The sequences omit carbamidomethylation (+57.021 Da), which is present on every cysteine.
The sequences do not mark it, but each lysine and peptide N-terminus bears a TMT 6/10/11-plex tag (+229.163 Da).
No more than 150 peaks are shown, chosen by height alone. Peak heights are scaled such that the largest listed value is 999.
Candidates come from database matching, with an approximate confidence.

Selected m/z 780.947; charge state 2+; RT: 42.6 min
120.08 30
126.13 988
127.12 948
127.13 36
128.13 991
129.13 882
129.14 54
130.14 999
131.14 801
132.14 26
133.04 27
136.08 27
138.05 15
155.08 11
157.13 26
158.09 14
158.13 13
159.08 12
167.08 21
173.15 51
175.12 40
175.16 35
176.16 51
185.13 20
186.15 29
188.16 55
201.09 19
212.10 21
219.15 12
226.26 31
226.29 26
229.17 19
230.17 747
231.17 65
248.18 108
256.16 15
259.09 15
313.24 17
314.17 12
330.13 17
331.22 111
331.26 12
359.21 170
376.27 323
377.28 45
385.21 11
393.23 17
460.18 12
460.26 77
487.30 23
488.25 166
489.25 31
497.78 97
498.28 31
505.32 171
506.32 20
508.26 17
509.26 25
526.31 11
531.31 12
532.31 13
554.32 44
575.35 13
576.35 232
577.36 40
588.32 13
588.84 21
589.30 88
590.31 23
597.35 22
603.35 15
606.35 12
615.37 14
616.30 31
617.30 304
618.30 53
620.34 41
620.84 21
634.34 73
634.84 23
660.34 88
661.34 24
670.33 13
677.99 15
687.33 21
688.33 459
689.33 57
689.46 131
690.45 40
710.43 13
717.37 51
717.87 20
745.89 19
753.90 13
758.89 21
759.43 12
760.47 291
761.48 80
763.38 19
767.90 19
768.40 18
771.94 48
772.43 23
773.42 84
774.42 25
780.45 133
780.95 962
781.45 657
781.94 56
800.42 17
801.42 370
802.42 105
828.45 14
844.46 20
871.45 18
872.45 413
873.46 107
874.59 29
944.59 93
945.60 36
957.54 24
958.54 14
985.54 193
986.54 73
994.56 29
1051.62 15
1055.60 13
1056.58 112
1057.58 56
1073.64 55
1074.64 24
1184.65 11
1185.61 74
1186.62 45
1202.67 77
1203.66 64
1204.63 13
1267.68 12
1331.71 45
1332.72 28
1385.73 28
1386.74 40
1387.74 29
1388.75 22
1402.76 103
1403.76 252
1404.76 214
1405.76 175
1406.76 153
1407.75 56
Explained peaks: 376.27 y1; 505.32 y2; 576.35 y3; 760.47 y5; 944.59 y7; 1073.64 y8; 1202.67 y9; 359.21 b1; 488.25 b2; 617.30 b3; 688.33 b4; 801.42 b5; 872.45 b6; 985.54 b7; 1056.58 b8; 1185.61 b9; 487.30 y2-H2O; 670.33 b4-H2O; 331.22 a1; 460.26 a2; 589.30 a3; 660.34 a4; 773.42 a5; 844.46 a6; 957.54 a7; 771.94 precursor-H2O²⁺; 780.95 precursor²⁺; 157.13 internal-AI-CO; 185.13 internal-AI; 201.09 internal-EA; 256.16 internal-AIA; 259.09 internal-EE; 314.17 internal-EAI; 330.13 internal-EEA; 385.21 internal-EAIA; 230.17 tag ion; 126.13 reporter; 127.12 reporter; 127.13 reporter; 128.13 reporter; 129.13 reporter; 129.14 reporter; 130.14 reporter; 131.14 reporter; 132.14 reporter+i; 231.17 tag ion+i; 377.28 y1+i; 489.25 b2+i; 506.32 y2+i; 577.36 y3+i; 590.31 a3+i; 618.30 b3+i; 661.34 a4+i; 761.48 y5+i; 772.43 precursor-H2O²⁺+i; 781.45 precursor²⁺+i; 802.42 b5+i; 873.46 b6+i; 945.60 y7+i; 958.54 a7+i; 986.54 b7+i; 1057.58 b8+i; 1074.64 y8+i; 1186.62 b9+i
Best candidate: EEEAIALAEK [99%]
Modified residues: only the fixed ones
Molecular formula: C63[13C]8H119N13[15N]2O23
Calculated mass: 1559.8812 Da
Cleavages seen: 9 of 9
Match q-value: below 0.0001
Source protein: Ras-related protein Rab-27A (RAB27A, P51159)
Order not fixed by the main ion series: none

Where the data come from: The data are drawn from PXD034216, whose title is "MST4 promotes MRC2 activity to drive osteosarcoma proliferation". Sample source (organism): Homo sapiens. Sample conditions: strain: SaOS-2; material: osteosarcoma cells; tmt mix: MST4 overexpression and empty vector control, three replicates each. Digestion: trypsin. The spectra come from Orbitrap Fusion, and fragmentation was by HCD.